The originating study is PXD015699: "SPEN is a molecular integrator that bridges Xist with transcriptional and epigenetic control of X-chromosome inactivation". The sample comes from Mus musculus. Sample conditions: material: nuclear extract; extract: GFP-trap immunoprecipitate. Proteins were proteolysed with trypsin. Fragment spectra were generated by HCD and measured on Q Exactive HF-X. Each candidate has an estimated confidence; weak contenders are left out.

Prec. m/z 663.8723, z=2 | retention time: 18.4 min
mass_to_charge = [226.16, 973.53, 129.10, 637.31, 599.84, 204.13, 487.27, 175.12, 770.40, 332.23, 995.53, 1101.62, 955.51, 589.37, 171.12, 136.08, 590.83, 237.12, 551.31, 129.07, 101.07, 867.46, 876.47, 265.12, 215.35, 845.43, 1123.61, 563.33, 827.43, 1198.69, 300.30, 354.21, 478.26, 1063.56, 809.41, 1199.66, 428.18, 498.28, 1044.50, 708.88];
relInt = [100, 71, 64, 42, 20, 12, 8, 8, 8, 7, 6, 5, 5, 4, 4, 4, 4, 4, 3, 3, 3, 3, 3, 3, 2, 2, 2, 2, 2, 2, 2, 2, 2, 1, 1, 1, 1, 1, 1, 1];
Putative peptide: GAPKPGTESGLKGK
Assignment confidence: 99%
Calculated monoisotopic mass: 1325.7303 Da; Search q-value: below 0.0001
What each peak is:
101.07  a2
129.07  b2
129.10  y1-H2O
204.13  y2
332.23  y3
354.21  b4
478.26  y10-H2O^2
487.27  y10^2
551.31  y11^2
589.37  y6
590.83  b13^2
599.84  y12^2
876.47  y9
955.51  y10-H2O
973.53  y10
995.53  b11
1101.62  y11
1123.61  b12
1198.69  y12